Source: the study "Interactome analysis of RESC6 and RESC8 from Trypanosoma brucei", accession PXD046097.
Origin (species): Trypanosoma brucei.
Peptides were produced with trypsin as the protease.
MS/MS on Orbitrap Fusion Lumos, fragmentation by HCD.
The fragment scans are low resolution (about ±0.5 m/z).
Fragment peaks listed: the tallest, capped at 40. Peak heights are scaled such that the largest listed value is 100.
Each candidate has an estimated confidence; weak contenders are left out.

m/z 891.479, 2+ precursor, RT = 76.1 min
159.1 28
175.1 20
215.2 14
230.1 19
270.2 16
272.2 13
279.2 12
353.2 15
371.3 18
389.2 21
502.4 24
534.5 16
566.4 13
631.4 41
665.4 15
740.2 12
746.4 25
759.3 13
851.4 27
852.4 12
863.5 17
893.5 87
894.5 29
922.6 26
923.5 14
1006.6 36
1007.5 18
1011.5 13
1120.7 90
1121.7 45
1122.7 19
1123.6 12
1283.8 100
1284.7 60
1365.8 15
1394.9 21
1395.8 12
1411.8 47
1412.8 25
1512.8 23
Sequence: VGLTQYNIFDELTLR
How sure: secure, 99%
Runners-up: none in contention
Modified residues: none | Formula: C81H128N20O25 | Calculated mass: 1780.9359 Da | Intensity explained: 71% | Bonds covered: 11 of 14 | From protein: RNA-editing substrate-binding complex 6 protein domain-containing protein (Tb10.6k15.0310, Q389X9) | Organism: Trypanosoma brucei
Peak labels: 175.1 (y1) | 270.2 (b3) | 353.2 (b4-H2O) | 371.3 (b4) | 389.2 (y3) | 502.4 (y4) | 631.4 (y5) | 746.4 (y6) | 759.3 (b7-NH3) | 893.5 (y7) | 894.5 (y7 isotope) | 1006.6 (y8) | 1007.5 (y8 isotope) | 1120.7 (y9) | 1121.7 (y9 isotope) | 1283.8 (y10) | 1284.7 (y10 isotope) | 1365.8 (a12) | 1411.8 (y11) | 1412.8 (y11 isotope) | 1512.8 (y12)